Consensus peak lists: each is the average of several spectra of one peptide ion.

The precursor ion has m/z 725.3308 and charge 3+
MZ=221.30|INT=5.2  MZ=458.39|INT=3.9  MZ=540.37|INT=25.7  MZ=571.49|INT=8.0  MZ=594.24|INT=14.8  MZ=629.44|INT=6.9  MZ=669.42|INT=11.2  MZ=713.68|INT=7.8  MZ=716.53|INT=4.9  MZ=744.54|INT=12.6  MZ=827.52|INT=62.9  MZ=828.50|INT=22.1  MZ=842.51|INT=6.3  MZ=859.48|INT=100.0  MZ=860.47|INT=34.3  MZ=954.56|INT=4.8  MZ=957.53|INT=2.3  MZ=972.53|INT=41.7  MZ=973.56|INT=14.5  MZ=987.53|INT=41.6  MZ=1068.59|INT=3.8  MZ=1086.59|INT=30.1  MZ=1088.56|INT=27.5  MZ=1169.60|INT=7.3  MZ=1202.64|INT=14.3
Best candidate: ETRVEEDINTC(+57.02)TGEVHER [secure]
PTMs: carbamidomethylation on C11 | Share of listed intensity explained: 91% | Bonds covered: 8 of 17
Assignments:
MZ=221.30|INT=5.2 [y3^2]  MZ=458.39|INT=3.9 [a4]  MZ=540.37|INT=25.7 [y4]  MZ=571.49|INT=8.0 [?]  MZ=594.24|INT=14.8 [b10^2]  MZ=629.44|INT=6.9 [?]  MZ=669.42|INT=11.2 [y5]  MZ=713.68|INT=7.8 [?]  MZ=716.53|INT=4.9 [?]  MZ=744.54|INT=12.6 [b13-18^2 or b6]  MZ=827.52|INT=62.9 [y7]  MZ=828.50|INT=22.1 [y7 iso1]  MZ=842.51|INT=6.3 [b7-17]  MZ=859.48|INT=100.0 [b7]  MZ=860.47|INT=34.3 [b7 iso1]  MZ=954.56|INT=4.8 [b8-18]  MZ=957.53|INT=2.3 [?]  MZ=972.53|INT=41.7 [b8 or y16^2]  MZ=973.56|INT=14.5 [?]  MZ=987.53|INT=41.6 [y8]  MZ=1068.59|INT=3.8 [b9-18]  MZ=1086.59|INT=30.1 [b9]  MZ=1088.56|INT=27.5 [y9]  MZ=1169.60|INT=7.3 [b10-18]  MZ=1202.64|INT=14.3 [y10]

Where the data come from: The specimen is from Zea mays. Fragmentation method: HCD. Low-resolution MS/MS; allow 0.5 m/z on fragment masses.